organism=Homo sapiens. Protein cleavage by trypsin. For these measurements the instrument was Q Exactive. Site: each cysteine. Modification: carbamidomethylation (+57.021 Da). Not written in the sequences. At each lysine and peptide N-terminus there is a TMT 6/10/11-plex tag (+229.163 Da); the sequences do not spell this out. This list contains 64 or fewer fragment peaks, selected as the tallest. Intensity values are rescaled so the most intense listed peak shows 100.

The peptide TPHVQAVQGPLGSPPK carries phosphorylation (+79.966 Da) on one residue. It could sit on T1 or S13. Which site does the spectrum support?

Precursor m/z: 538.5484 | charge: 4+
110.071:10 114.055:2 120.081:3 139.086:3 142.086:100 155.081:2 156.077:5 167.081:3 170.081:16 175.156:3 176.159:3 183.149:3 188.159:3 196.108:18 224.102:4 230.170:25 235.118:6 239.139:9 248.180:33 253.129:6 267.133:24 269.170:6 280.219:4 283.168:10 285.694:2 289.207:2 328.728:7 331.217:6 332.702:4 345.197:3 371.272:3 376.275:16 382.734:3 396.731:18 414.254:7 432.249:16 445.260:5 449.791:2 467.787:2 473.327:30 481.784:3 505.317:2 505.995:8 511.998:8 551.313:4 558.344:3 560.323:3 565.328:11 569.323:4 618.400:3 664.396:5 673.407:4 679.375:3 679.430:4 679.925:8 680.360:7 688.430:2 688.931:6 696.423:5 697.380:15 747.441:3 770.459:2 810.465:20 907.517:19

Site = S13; peptide = TPHVQAVQGPLGS(+79.97)PPK. Placement on S13 fits b3 2+ at 283.168, b5 2+ at 396.731 and b6 2+ at 432.249; placement on T1 does not.

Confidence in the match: confident, 99%
Explained peaks:
y1: 376.28
y2: 473.33
y3 2+: 285.69
y11 2+: 680.36
b1: 331.22
b3: 565.33
b3 2+: 283.17
b4: 664.40
b4 2+: 332.70
b5 2+: 396.73
b6 2+: 432.25
b7 2+: 481.78
y5-H3PO4: 696.42
imm(H): 110.07
intact tag: 230.17